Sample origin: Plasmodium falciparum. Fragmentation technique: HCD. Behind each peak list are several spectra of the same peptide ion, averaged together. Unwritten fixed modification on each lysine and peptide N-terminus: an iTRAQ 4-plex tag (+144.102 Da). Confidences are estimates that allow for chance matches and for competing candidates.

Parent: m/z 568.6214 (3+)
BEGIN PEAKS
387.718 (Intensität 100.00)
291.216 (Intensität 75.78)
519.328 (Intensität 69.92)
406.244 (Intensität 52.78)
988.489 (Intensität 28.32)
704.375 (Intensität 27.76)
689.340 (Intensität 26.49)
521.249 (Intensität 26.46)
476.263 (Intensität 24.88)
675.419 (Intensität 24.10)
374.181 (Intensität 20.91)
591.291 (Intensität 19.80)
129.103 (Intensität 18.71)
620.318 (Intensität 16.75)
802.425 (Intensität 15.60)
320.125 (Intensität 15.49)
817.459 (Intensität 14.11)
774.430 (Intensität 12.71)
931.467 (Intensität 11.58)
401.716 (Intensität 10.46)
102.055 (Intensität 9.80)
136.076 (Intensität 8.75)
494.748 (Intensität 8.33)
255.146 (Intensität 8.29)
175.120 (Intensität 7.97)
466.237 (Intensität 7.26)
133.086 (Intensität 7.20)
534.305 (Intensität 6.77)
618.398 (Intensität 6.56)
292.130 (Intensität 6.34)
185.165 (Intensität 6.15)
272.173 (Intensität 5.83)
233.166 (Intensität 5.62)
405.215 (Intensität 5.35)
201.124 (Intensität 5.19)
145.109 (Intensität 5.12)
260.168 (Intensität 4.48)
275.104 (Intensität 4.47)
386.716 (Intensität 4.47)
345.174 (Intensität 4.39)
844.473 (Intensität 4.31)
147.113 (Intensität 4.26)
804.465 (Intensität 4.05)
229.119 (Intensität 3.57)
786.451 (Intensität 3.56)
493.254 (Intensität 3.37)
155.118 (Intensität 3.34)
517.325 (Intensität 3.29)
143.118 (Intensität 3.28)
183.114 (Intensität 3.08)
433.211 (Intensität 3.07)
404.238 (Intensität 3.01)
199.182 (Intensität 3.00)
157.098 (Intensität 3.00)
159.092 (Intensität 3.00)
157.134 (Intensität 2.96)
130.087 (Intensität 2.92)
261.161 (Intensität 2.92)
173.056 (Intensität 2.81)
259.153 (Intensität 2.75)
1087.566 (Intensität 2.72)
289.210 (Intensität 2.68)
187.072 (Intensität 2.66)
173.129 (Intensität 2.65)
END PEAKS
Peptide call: NDFVS[Phospho]LEGVLDK (near certain)
Modifications: phosphorylation on S5
Chemical formula: C67[13C]6H119N16[15N]2O26P
Calculated monoisotopic mass: 1702.8423 Da
Explained intensity: 54%
Order not shown by the fragments: S5-L6
Assignments: 291.216 = y1, 406.244 = y2, 519.328 = y3, 260.168 = y3^2+, 618.398 = y4, 675.419 = y5, 804.465 = y6, 259.153 = b1, 374.181 = b2, 521.249 = b3, 620.318 = b4, 786.451 = y6-H2O, 689.340 = b5-H3PO4, 802.425 = b6-H3PO4, 931.467 = b7-H3PO4, 988.489 = b8-H3PO4, 1087.566 = b9-H3PO4, 493.254 = a3, 129.103 = int GV-CO, 157.098 = int GV, 187.072 = int EG, 201.124 = int LD-CO, 229.119 = int LD, 102.055 = Imm-E, 145.109 = intact tag